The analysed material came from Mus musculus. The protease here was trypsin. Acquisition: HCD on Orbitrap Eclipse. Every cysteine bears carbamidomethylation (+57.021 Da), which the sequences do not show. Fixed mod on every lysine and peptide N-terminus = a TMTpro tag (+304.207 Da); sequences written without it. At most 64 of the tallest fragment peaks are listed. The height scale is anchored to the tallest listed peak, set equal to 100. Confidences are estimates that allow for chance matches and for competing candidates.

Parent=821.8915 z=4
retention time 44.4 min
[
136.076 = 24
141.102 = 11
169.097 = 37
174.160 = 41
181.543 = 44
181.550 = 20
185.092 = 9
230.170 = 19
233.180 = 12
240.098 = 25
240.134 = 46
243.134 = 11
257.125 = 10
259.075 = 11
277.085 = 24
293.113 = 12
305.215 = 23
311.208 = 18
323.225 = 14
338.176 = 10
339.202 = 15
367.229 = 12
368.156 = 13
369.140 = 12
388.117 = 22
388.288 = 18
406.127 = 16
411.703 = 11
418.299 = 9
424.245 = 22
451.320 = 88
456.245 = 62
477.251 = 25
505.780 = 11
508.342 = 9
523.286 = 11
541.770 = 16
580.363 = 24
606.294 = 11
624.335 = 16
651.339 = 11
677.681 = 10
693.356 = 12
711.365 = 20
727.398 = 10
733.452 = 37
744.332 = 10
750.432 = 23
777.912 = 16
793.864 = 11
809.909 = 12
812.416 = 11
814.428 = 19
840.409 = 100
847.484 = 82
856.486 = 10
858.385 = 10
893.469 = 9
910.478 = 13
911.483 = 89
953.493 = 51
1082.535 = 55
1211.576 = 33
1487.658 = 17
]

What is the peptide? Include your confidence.
* SMTSELEEM[+15.9949]EYEQQPAAVPSM[+15.9949]EK (prob. 99%)

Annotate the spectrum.
b5: 840.409
y5: 911.483
y1: 451.320
y5-CH4SO: 847.484
y5²⁺: 456.245
b7: 1082.535
b6: 953.493
internal PAA: 240.134
internal PA: 169.097
b8: 1211.576
imm Y: 136.076
y2: 580.363
internal EM[+15.9949]: 277.085
y4-CH4SO: 750.432
tag ion: 305.215
y5-CH4SO²⁺: 424.245
internal EEM[+15.9949]-H2O: 388.117
b4: 711.365
y4: 814.428
b10: 1487.658
internal EEM[+15.9949]: 406.127
b3: 624.335
internal PAAV: 339.202
b4-H2O: 693.356
internal EY: 293.113
b2: 523.286
internal EL: 243.134
internal PA-CO: 141.102
internal EM[+15.9949]-H2O: 259.075
a5: 812.416
y6²⁺: 505.780
y3: 727.398
internal QQ: 257.125
internal PS: 185.092
y5-H2O: 893.469

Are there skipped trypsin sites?
None were missed.

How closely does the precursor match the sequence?
We calculate m/z 821.8931, so the error is -1.9 ppm.

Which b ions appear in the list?
b2, b3, b4, b5, b6, b7, b8 and b10.